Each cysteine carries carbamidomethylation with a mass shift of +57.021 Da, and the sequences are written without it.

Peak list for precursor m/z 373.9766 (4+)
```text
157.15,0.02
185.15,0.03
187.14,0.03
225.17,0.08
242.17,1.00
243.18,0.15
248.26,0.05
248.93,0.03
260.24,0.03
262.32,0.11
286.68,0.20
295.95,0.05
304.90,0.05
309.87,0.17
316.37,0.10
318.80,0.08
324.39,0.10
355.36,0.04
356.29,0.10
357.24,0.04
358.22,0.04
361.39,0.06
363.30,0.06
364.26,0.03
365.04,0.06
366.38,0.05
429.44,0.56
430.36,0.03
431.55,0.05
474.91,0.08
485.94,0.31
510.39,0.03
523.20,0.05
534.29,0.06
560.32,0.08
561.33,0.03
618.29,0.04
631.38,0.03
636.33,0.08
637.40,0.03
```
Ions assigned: 631.38 y6, 316.37 y6^2, 429.44 y8^2 +IL, 286.68 y8^3, 485.94 y9^2 +L, 324.39 y9^3, 523.20 b5, 262.32 b5^2, 636.33 b6 +L, 318.80 b6^2, 356.29 y3-18, 618.29 b6-18, 560.32 y5 or b11^2, 637.40 b6 13C
Putative IDs: {"VHNATLILAEGVKK": 0.99}
Elemental formula: C67H117N19O19
Monoisotopic mass: 1491.8773 Da
Precursor error: -0.0 ppm
Matched intensity: 45%
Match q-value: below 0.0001

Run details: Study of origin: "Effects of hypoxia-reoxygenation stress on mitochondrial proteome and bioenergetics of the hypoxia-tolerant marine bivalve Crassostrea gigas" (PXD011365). Organism of origin: Magallana gigas. Sample conditions: material: gill mitochondria; extract: phosphoprotein-enriched mitochondrial proteins. The proteins were cleaved with trypsin. MS2 resolution: low (0.5 m/z tolerance).